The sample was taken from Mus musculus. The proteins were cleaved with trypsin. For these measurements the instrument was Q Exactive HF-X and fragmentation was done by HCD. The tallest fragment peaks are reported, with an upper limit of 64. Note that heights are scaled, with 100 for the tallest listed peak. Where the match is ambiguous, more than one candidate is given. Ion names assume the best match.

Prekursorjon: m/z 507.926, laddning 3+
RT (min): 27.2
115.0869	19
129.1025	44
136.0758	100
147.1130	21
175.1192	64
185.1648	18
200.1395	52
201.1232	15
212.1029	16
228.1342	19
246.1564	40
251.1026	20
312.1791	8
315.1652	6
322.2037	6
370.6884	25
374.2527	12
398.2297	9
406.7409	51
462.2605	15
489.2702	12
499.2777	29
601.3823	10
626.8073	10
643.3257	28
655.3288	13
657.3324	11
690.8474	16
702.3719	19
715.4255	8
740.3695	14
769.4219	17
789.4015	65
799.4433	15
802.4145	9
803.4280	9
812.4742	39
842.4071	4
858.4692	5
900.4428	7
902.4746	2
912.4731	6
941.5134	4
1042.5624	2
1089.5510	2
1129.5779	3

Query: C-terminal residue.
That is arginine (R).

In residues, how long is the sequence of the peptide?
It has 13 residues.

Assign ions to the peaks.
175.1192 [y1 +R], 246.1564 [y2 +A], 374.2527 [y3 +K], 601.3823 [y5 +NL], 715.4255 [y6 +N], 812.4742 [y7 +P], 406.7409 [y7(2+)], 941.5134 [y8 +E], 1042.5624 [y9 +T], 1129.5779 [y10 +S], 398.2297 [y7-NH3(2+)], 462.2605 [y8-H2O(2+)], 212.1029 [b2-H2O], 200.1395 [KA internal], 228.1342 [NL internal], 251.1026 [YS internal], 136.0758 [imm. Y]

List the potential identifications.
1. QTYSTEPNNLKAR: secure

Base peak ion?
m/z 136.0758 = imm. Y; the immonium ion of tyrosine.